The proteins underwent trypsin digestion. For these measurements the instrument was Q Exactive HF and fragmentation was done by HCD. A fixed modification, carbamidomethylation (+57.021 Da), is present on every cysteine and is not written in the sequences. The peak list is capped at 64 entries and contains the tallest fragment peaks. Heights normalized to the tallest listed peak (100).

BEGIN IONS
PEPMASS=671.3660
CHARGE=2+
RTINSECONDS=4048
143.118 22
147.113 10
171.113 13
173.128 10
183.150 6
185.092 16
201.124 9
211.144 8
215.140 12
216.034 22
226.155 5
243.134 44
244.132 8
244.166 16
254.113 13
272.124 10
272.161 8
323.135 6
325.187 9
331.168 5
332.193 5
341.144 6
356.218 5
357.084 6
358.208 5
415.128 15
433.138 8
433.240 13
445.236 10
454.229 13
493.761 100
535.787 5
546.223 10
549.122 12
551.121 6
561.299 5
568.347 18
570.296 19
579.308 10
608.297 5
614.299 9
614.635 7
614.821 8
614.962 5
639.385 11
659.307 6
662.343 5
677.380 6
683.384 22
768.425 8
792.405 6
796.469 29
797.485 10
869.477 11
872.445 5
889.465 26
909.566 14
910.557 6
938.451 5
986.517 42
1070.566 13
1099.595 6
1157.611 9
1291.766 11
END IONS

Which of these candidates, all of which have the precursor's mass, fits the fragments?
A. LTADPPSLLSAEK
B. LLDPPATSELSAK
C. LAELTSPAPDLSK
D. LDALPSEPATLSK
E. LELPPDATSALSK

Answer: E

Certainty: 99%
Fragment matches: 147.113 -> y1; 215.140 -> a2; 243.134 -> b2; 272.161 -> int SAL; 356.218 -> b3; 445.236 -> y9(2+); 493.761 -> y10(2+); 614.821 -> y12(2+); 677.380 -> y7; 792.405 -> y8; 872.445 -> y9-17; 889.465 -> y9; 986.517 -> y10; 1099.595 -> y11